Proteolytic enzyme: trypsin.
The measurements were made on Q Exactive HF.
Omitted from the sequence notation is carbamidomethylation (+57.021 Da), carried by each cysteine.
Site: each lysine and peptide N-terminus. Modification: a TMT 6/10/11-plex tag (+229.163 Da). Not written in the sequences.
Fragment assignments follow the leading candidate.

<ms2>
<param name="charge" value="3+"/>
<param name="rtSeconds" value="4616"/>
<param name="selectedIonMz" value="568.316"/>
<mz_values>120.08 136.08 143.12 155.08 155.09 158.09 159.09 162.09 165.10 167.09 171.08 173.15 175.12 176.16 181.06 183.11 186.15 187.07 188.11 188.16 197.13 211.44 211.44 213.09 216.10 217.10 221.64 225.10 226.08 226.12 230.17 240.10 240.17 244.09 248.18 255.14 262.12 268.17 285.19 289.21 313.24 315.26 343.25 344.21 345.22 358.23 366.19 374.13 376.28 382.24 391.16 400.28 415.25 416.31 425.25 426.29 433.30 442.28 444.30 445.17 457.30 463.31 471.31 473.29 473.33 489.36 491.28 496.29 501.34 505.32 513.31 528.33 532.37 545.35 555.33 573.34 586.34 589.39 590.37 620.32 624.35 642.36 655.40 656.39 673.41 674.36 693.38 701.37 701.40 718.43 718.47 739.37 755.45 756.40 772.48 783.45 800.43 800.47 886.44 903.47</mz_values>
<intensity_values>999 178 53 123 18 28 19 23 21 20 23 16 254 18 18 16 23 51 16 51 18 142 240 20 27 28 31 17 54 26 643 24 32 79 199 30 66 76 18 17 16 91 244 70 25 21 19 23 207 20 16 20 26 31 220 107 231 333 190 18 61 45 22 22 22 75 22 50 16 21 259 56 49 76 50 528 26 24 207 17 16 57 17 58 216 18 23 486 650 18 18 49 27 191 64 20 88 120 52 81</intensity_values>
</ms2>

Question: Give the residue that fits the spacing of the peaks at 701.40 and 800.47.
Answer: A residue mass of 99.07, that of valine (V), matches the observed gap of 99.07.

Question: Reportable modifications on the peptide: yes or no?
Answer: The answer is no.

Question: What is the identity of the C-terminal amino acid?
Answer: R (arginine).

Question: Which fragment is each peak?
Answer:
F immonium 120.08
int(PG) 155.08
y1-NH3 158.09
y1 175.12
int(NE-CO) 216.10
y4++ 221.64
int(NE-H2O) 226.08
int(APG) 226.12
tag ion 230.17
int(NE) 244.09
int(FN) 262.12
int(PGI) 268.17
a1 315.26
b1 343.25
y3 345.22
int(FNE) 391.16
a2 416.31
y4-NH3 425.25
b2-H2O 426.29
y4 442.28
b2 444.30
y5-NH3 496.29
y5 513.31
a3 545.35
b3-H2O 555.33
b3 573.34
y6-H2O 624.35
y6 642.36
a4 673.41
b4 701.40
y7-NH3 739.37
y7 756.40
a5 772.48
b5-NH3 783.45
b5 800.47
y8-NH3 886.44
y8 903.47

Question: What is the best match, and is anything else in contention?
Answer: {"LTEQVFNEAPGIR": "99%"}

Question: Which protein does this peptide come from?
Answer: Alanine aminotransferase 1 (Gpt, Q8QZR5), residues 392 to 404.

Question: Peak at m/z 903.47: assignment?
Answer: The signal at m/z 903.47 corresponds to y8, namely the last 8 residues (FNEAPGIR), charge 1+.